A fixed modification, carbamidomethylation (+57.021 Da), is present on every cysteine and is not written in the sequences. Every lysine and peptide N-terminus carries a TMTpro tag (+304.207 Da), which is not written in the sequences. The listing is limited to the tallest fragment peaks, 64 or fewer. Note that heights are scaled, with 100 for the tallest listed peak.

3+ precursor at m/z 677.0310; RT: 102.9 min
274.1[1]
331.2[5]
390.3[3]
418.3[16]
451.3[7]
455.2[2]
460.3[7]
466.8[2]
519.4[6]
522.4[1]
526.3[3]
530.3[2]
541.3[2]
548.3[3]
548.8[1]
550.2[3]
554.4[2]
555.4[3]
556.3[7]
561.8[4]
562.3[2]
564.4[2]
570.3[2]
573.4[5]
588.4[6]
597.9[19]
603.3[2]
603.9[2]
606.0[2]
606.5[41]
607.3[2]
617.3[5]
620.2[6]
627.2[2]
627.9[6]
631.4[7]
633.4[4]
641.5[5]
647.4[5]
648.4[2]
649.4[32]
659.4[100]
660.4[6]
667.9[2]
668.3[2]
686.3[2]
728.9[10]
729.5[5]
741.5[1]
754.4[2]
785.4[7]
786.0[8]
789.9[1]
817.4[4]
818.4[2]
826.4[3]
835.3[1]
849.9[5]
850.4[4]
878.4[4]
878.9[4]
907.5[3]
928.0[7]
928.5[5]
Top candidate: ETYGAWSLMLLEGVR
ID confidence: strong
Chemical formula: C86[13C]7H146N20[15N]2O26S; Calculated mass: 2028.0675 Da; Mass error: +1.8 ppm; Bond coverage: 5 of 14; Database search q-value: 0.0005; Taxon: Streptomyces formicae; Stretches of unproven order: E1-A5, W6-L8, M9-L10, G13-R15
Ion assignments: 331.2 [y3], 460.3 [y4], 573.4 [y5], 597.9 [b8-H2O^2+], 606.5 [b8^2+], 728.9 [b10^2+], 817.4 [y7], 818.4 [y7 M+1], 826.4 [b5]

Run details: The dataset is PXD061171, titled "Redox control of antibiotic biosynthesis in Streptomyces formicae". The analysed material came from Streptomyces formicae. Recorded for this sample: material: whole-cell biomass; medium: SFM agar; time: 5 days growth. The proteins underwent trypsin digestion. Instrument: Orbitrap Eclipse; fragmentation: CID. Fragment masses are of low resolution, good to about 0.5 m/z.